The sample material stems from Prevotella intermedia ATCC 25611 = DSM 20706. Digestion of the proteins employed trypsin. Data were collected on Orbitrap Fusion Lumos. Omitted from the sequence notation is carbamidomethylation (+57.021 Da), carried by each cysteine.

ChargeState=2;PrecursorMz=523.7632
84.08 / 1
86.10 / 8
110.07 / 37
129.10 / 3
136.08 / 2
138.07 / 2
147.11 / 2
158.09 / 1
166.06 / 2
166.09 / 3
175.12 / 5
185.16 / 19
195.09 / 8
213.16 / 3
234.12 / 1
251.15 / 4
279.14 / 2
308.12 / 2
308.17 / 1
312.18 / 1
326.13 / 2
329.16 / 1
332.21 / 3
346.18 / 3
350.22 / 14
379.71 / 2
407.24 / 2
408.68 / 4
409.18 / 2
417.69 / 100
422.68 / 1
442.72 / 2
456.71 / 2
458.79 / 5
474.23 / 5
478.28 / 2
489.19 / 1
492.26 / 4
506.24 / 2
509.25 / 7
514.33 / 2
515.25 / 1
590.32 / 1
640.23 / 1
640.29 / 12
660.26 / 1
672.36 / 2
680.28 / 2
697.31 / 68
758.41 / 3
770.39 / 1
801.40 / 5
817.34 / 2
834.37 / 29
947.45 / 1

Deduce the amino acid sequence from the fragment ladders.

The precursor has m/z 523.7632 and charge 2+, which gives a neutral mass of 1045.512 Da.

y ladder, starting at 19.018 for water plus a proton, read from the C-terminus:
y1 175.12: +156.10 = R
y3 346.18: +171.06 = a gap that could be G + N
y4 509.25: +163.07 = Y
y5 640.29: +131.04 = M
y6 697.31: +57.02 = G
y7 834.37: +137.06 = H
y8 947.45: +113.08 = L/I
Last y -> MH+ (whole peptide): 99.07 = V

b ions read from the N-terminal end; the starting point is a proton (1.007):
b2 213.16: +212.15 = a gap that could be L/I + V
b3 350.22: +137.06 = H
b4 407.24: +57.02 = G

So far the sequence reads VLHGMY<171.06>R, with masses in place of the unread parts. L = Leu or Ile.

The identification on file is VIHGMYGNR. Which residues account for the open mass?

The gap of 171.06 is GN, calculated 171.064.
Its calculated mass is 1045.513 Da, and the precursor gives 1045.512.

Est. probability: 99%
What each peak is: 175.12 = y1+; 346.18 = y3+; 509.25 = y4+; 640.29 = y5+; 697.31 = y6+; 834.37 = y7+; 417.69 = y7++; 947.45 = y8+; 474.23 = y8++; 213.16 = b2+; 350.22 = b3+; 407.24 = b4+; 158.09 = y1-NH3+; 329.16 = y3-NH3+; 680.28 = y6-NH3+; 817.34 = y7-NH3+; 409.18 = y7-NH3++; 332.21 = b3-H2O+; 185.16 = a2+; 515.25 = parent-NH3++; 195.09 = int HG; 251.15 = int IH; 308.17 = int IHG; 326.13 = int HGM; 489.19 = int HGMY; 86.10 = L/I immonium; 110.07 = H immonium; 136.08 = Y immonium